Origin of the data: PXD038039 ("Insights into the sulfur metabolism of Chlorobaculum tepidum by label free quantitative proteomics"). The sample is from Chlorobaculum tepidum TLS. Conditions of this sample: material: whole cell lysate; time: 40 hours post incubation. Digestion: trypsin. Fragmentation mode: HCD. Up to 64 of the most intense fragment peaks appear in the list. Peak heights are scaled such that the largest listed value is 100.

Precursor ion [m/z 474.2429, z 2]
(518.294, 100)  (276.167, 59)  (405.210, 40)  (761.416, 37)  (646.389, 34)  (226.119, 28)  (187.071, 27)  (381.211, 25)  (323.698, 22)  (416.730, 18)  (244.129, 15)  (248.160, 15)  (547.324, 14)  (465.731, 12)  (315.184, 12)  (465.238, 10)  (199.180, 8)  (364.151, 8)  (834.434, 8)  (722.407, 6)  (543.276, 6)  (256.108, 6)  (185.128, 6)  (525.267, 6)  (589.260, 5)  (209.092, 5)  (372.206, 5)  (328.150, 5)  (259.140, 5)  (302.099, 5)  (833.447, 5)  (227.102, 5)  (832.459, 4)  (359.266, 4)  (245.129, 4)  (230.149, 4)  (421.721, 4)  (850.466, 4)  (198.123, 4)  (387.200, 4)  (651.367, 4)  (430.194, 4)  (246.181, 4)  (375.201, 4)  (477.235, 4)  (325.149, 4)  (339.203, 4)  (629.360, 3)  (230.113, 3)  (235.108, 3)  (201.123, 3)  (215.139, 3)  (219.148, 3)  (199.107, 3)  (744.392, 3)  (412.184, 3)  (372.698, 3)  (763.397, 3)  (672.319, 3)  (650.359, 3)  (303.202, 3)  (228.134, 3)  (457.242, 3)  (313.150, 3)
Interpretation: DADKLETR (prob. 0.99)
Modified residues: none
Chemical formula: C38H66N12O16
Theoretical neutral mass: 946.4720 Da
Mass error: -0.8 ppm
Explained intensity: 70%
Organism: Chlorobaculum tepidum
Measured neutral mass: 946.471 Da
Fragment annotation:
b2	187.071
DK internal	244.129
y2-NH3	259.140
y2	276.167
b3	302.099
y5-NH3++	315.184
y5++	323.698
b6-NH3++	328.150
y6-H2O++	372.206
y6-NH3++	372.698
y6++	381.211
y3-H2O	387.200
y3	405.210
b4-H2O	412.184
y7++	416.730
b4	430.194
p-H2O++	465.238
p-NH3++	465.731
y4	518.294
b5-H2O	525.267
b5	543.276
y5-NH3	629.360
y5	646.389
b6	672.319
y6-NH3	744.392
y6	761.416
y7	832.459